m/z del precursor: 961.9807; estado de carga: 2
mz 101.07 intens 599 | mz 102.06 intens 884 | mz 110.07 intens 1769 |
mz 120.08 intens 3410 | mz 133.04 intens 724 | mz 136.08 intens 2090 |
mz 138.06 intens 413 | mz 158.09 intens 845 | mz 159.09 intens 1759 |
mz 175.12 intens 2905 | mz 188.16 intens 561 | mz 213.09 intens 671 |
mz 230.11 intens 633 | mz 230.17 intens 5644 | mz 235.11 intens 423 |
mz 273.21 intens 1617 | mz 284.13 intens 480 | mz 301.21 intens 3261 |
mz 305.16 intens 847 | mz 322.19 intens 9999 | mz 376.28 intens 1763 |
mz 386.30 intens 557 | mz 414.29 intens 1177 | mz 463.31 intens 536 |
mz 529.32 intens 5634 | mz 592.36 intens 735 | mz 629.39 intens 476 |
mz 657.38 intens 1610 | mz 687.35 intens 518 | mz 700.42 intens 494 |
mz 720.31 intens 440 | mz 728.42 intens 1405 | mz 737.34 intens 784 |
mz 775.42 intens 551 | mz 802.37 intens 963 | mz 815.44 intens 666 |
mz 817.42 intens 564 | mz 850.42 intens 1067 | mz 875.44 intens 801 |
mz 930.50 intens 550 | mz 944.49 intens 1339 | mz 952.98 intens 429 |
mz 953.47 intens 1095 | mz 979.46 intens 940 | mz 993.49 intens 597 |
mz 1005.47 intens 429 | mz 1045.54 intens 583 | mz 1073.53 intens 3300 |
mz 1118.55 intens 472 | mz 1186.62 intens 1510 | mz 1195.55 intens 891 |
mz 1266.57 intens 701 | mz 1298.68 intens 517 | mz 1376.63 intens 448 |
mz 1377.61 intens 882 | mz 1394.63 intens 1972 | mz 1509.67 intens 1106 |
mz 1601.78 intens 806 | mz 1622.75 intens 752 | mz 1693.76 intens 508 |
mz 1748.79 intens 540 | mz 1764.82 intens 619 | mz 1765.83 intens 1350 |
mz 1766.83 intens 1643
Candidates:
1) [TMT6plex]-ALDQASEEIWNDFR 0.99
PTMs: a TMT 6/10/11-plex tag on the N-terminus
Monoisotopic mass: 1921.9373 Da
Mass error: +5.0 ppm
Explained intensity: 75%
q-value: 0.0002
Protein: Methionine aminopeptidase 2 (METAP2, P50579)
Species: Homo sapiens
Precursor neutral mass: 1921.947 Da
Peak annotations:
mz 101.07 intens 599 [imm(Q)] | mz 102.06 intens 884 [imm(E)] | mz 110.07 intens 1769 [?] |
mz 120.08 intens 3410 [imm(F)] | mz 133.04 intens 724 [?] | mz 136.08 intens 2090 [?] |
mz 138.06 intens 413 [?] | mz 158.09 intens 845 [y1-NH3] | mz 159.09 intens 1759 [imm(W)] |
mz 175.12 intens 2905 [y1] | mz 188.16 intens 561 [?] | mz 213.09 intens 671 [?] |
mz 230.11 intens 633 [?] | mz 230.17 intens 5644 [tag ion] | mz 235.11 intens 423 [?] |
mz 273.21 intens 1617 [a1] | mz 284.13 intens 480 [?] | mz 301.21 intens 3261 [b1] |
mz 305.16 intens 847 [y2-NH3] | mz 322.19 intens 9999 [y2] | mz 376.28 intens 1763 [?] |
mz 386.30 intens 557 [a2] | mz 414.29 intens 1177 [b2] | mz 463.31 intens 536 [?] |
mz 529.32 intens 5634 [b3] | mz 592.36 intens 735 [?] | mz 629.39 intens 476 [a4] |
mz 657.38 intens 1610 [b4] | mz 687.35 intens 518 [?] | mz 700.42 intens 494 [a5] |
mz 720.31 intens 440 [y5-NH3] | mz 728.42 intens 1405 [b5] | mz 737.34 intens 784 [y5] |
mz 775.42 intens 551 [?] | mz 802.37 intens 963 [?] | mz 815.44 intens 666 [b6] |
mz 817.42 intens 564 [?] | mz 850.42 intens 1067 [y6] | mz 875.44 intens 801 [?] |
mz 930.50 intens 550 [?] | mz 944.49 intens 1339 [b7] | mz 952.98 intens 429 [p-H2O++] |
mz 953.47 intens 1095 [p-NH3++] | mz 979.46 intens 940 [y7] | mz 993.49 intens 597 [?] |
mz 1005.47 intens 429 [?] | mz 1045.54 intens 583 [a8] | mz 1073.53 intens 3300 [b8] |
mz 1118.55 intens 472 [?] | mz 1186.62 intens 1510 [b9] | mz 1195.55 intens 891 [y9] |
mz 1266.57 intens 701 [y10] | mz 1298.68 intens 517 [?] | mz 1376.63 intens 448 [y11-H2O] |
mz 1377.61 intens 882 [y11-NH3] | mz 1394.63 intens 1972 [y11] | mz 1509.67 intens 1106 [y12] |
mz 1601.78 intens 806 [b12] | mz 1622.75 intens 752 [y13] | mz 1693.76 intens 508 [?] |
mz 1748.79 intens 540 [?] | mz 1764.82 intens 619 [?] | mz 1765.83 intens 1350 [?] |
mz 1766.83 intens 1643 [?]

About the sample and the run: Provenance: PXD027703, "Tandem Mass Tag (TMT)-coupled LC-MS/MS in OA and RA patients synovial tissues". Derived from Homo sapiens. Experimental condition: run type: fraction series; material: synovial tissue; mixed groups: rheumatoid arthritis pools and osteoarthritis pools; extract: high pH reversed-phase peptide fraction. enzyme=trypsin. MS/MS on Q Exactive, fragmentation by HCD.